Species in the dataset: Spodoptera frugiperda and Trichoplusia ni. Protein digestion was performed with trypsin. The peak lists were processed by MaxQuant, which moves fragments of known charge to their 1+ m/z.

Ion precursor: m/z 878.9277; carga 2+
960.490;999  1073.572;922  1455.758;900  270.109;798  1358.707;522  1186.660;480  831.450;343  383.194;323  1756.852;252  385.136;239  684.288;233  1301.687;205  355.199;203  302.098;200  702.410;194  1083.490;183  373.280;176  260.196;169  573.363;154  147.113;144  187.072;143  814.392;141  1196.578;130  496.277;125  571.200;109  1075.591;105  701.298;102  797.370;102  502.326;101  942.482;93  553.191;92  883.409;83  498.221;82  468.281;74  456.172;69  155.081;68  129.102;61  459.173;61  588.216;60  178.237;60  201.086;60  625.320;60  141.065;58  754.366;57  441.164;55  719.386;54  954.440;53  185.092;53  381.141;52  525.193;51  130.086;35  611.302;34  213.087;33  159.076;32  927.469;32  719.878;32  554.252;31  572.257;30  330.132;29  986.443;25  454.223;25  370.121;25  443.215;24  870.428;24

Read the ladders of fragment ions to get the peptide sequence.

For precursor m/z 878.9277 and charge 2+: neutral mass 1755.841 Da.

Stepping through the y ions from the C-terminus, beginning from water plus a proton (19.018):
y1 147.113: +128.095 = K
y2 260.196: +113.083 = L/I
y3 373.280: +113.084 = L/I
y4 502.326: +129.046 = E
y5 573.363: +71.037 = A
y6 702.410: +129.047 = E
y7 831.450: +129.040 = E
y8 960.490: +129.040 = E
y9 1073.572: +113.082 = L/I
y10 1186.660: +113.088 = L/I
y11 1301.687: +115.027 = D
y12 1358.707: +57.020 = G
y13 1455.758: +97.051 = P
Going from the last y ion to the whole peptide (MH+): 301.09 = perhaps D + W (order unknown)

b series, N-terminal residue first, counted from a proton (1.007):
b ion 187.072: +186.065 = perhaps W, or A + D, or E + G (order unknown)
b ion 302.098: +115.026 = D
b ion 456.172: +154.074 = perhaps G + P (order unknown)
b ion 571.200: +115.028 = D
b ion 684.288: +113.088 = L/I
b ion 797.370: +113.082 = L/I

That gives [gap 186.065]DPGDLLEEEAELLK; these steps do not settle the rest. Mass does not tell L from I, so L stands for either.

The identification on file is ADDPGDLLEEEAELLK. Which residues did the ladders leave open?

Gap 186.065 -> AD (186.064)
Calculated mass 1755.841 Da; observed 1755.841 Da.

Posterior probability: 0.99
Marked peaks: y1-18 = 129.102, y1-17 = 130.086, y1 = 147.113, internal-PG = 155.081, a2 = 159.076, internal-DP-28 = 185.092, b2 = 187.072, internal-EA = 201.086, internal-DP = 213.087, y2 = 260.196, internal-DPG = 270.109, b3 = 302.098, internal-EEA = 330.132, y3 = 373.280, b4-18 = 381.141, internal-PGDL = 383.194, internal-DDPG = 385.136, internal-EAEL = 443.215, b5 = 456.172, internal-EEEA = 459.173, internal-PGDLL = 496.277, y4 = 502.326, b6-18 = 553.191, b6 = 571.200, y5 = 573.363, internal-PGDLLE = 625.320, b7 = 684.288, y6 = 702.410, y13-18^2 = 719.386, y13-17^2 = 719.878, b8 = 797.370, y7 = 831.450, y8-18 = 942.482, y8 = 960.490, y9 = 1073.572, y10 = 1186.660, y11 = 1301.687, y12 = 1358.707, y13 = 1455.758, p = 1756.852